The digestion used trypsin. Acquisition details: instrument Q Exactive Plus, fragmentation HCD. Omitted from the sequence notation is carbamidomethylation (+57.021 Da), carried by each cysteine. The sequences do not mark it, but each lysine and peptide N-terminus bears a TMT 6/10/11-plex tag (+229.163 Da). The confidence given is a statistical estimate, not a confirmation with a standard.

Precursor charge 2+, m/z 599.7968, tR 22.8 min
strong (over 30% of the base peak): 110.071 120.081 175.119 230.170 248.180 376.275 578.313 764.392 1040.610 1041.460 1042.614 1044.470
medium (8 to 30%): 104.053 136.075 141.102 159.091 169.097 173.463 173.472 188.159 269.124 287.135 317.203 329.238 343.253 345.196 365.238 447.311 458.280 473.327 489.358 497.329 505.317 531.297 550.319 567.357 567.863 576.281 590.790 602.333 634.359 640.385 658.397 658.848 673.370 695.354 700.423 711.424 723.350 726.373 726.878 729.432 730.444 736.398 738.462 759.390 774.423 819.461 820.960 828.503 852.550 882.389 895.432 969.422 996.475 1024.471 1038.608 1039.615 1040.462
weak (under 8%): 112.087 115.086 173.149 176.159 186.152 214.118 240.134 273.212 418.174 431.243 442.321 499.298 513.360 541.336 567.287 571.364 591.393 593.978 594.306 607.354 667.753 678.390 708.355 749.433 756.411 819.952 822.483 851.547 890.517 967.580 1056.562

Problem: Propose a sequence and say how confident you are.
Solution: SGGFWMER, firm

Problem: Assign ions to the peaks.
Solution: 175.12 (y1 +R); 882.39 (y7); 317.20 (b1 +S); 431.24 (b3 +GG); 578.31 (b4 +F); 764.39 (b5 +W); 895.43 (b6 +M); 1024.47 (b7 +E); 287.14 (y2-NH3); 418.17 (y3-NH3); 550.32 (a4); 736.40 (a5); 996.48 (a7); 590.79 (p-H2O²⁺); 104.05 (imm(M)); 112.09 (imm(R-NH3)); 120.08 (imm(F)); 159.09 (imm(W)); 230.17 (whole tag)

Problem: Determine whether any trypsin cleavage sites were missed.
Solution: No site was missed.

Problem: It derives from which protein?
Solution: Alpha-1,2-mannosyltransferase-like protein (CTHT_0072470, G0SFX3, Chaetomium thermophilum), residues 380 to 387.